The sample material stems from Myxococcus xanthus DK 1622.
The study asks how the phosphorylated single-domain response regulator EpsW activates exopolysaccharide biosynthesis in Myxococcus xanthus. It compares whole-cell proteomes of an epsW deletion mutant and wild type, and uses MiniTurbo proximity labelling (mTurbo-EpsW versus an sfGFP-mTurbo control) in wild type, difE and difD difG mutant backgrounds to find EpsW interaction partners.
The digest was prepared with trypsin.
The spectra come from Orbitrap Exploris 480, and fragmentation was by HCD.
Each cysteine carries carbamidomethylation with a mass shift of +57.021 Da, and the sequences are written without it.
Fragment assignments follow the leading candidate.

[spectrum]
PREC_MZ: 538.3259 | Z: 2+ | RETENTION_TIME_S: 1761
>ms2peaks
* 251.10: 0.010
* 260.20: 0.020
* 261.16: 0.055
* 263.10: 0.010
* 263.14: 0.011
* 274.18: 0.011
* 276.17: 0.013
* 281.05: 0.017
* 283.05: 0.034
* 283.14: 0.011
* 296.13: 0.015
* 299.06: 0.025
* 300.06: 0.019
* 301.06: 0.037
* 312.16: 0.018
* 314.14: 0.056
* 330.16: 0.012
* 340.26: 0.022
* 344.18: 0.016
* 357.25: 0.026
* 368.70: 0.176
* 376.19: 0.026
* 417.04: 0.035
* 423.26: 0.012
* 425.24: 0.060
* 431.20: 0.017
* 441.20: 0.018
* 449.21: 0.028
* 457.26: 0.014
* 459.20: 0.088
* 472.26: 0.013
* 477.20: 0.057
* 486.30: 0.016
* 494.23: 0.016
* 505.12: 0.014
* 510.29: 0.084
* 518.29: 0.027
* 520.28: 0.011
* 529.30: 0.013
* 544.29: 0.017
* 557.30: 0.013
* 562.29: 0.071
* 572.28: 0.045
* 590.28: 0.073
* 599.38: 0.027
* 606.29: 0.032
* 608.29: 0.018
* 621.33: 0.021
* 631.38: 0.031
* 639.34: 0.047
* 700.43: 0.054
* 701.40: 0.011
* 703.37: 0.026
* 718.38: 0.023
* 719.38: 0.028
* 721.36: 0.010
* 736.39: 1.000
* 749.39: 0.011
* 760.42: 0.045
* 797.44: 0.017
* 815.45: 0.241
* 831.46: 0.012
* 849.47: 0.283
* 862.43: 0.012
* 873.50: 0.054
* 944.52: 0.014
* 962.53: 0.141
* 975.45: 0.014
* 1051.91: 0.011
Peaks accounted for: 260.20 is y2 +LK | 423.26 is y3 +Y | 510.29 is y4 +S | 639.34 is y5 +E | 736.39 is y6 +P | 368.70 is y6 2+ | 849.47 is y7 +I | 425.24 is y7 2+ | 340.26 is b3 +LLI | 718.38 is y6-H2O | 831.46 is y7-H2O | 251.10 is internal-SY | 296.13 is internal-PES-H2O | 314.14 is internal-PES | 477.20 is internal-PESY | 590.28 is internal-PESYL
Plausible peptides:
#1 LLIPESYLK - 99%
Chemical formula: C52H86N10O14 | Monoisotopic mass: 1074.6325 Da | Precursor mass error: +4.4 ppm | Intensity explained: 55% | Source protein: Proline--tRNA ligase (proS, Q1CXV1) | Position in protein: 74-82 | Protein's organism: Myxococcus xanthus | Precursor neutral mass: 1074.637 Da | Cleavage: one end was not made by the enzyme | Residues the ladder does not order: L8-K9